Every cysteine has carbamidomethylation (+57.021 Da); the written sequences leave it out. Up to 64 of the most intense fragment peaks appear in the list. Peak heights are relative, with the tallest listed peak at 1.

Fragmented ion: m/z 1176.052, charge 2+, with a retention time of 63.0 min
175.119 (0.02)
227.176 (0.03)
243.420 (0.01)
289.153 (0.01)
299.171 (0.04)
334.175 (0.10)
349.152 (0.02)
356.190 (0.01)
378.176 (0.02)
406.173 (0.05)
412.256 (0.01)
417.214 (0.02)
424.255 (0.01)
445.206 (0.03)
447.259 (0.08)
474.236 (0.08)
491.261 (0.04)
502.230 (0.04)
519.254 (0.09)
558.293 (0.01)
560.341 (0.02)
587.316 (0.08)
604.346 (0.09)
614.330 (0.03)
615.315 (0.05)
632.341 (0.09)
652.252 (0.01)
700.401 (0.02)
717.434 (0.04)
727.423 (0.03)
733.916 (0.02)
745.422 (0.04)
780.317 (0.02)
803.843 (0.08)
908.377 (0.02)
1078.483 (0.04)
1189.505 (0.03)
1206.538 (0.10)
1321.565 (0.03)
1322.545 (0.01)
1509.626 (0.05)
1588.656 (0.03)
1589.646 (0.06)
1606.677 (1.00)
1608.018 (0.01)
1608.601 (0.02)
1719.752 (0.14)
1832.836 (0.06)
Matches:
#1 IGQGYIIPGMDQGLQGACMGER	0.99
Chemical formula: C98H159N29O32S3
Monoisotopic mass: 2350.0868 Da
Taxon: Homo sapiens
Observed mass: 2350.089 Da
Order not shown by the fragments: I1-Q3, G9-M10, G13-L14, G16-A17, C18-E21
Fragment annotation: 1606.68 y15, 1719.75 y16, 1206.54 y11, 334.18 internal GYI, 632.34 b6, 604.35 a6, 519.25 b5, 447.26 internal GYII, 803.84 y15²⁺, 1589.65 y15-NH3, 1832.84 y17, 1509.63 y14, 615.32 b6-NH3, 406.17 internal GQGY, 502.23 b5-NH3, 299.17 b3, 491.26 a5, 1078.48 y10, 717.43 a7, 745.42 b7, 1321.57 y12, 1588.66 y15-H2O, 227.18 internal II, 614.33 b6-H2O, 1189.51 y11-NH3, 727.42 b7-H2O, 780.32 y7, 349.15 internal QGY, 175.12 y1, 908.38 y8, 652.25 y5, 356.19 b4

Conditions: The sample was prepared from Homo sapiens. Sample conditions: strain: HCA2-hTert; material: primary fibroblasts; genotype: ATG7 knockout; treatment: heavy SILAC labeling (13C6 Arg, 13C6 Lys); time: 4 days of labeling; medium: SILAC MEM with 15% dialyzed FBS; setting: confluent quiescent culture. Fragmentation method: HCD.